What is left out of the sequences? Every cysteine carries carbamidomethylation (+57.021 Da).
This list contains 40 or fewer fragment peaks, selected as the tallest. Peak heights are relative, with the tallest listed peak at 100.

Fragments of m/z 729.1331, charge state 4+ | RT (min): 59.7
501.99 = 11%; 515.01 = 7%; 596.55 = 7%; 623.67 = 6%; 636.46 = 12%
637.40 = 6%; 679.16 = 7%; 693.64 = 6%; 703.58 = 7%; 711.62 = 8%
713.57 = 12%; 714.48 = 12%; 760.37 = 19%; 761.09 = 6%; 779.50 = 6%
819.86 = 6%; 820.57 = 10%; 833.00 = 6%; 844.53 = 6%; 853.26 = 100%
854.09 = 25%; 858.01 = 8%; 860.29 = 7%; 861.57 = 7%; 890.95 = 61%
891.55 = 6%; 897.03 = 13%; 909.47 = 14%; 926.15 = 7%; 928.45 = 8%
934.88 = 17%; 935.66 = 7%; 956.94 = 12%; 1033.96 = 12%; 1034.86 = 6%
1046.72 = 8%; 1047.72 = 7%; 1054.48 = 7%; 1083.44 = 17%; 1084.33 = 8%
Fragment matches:
ion	m/z
y5	636.46
y9^2	501.99
y12^2 +RPT	679.16
y13^2 +Y	760.37
y15^2 +GQ	853.26
y16^2 +Y	934.88
b9	1046.72
b13^2	779.50
b16^2 +RPT	956.94
b18^2 +PG	1033.96
b19^2 +V	1083.44
b15-H2O^2	897.03
y5 isotope	637.40
b9 isotope	1047.72
Call: ILIVNDYNTYGQYRPTPGVLQVDFK, 0.90
Modifications: none
Chemical formula: C135H205N33O39
Calculated mass: 2912.5072 Da
Bonds covered: 8 of 24
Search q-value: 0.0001
Observed mass: 2912.503 Da
Order taken from the database: I1-T9, G11-Q12, R14-T16, P17-G18, Q21-K25

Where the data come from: The biological material was derived from Trypanosoma brucei brucei TREU927. The sample: strain: TREU927; material: affinity-purified mitoribosomal small subunit assembly intermediate. Enzyme used for proteolysis: trypsin. The measurements were made on LTQ Orbitrap Elite. Low-resolution MS/MS; allow 0.5 m/z on fragment masses.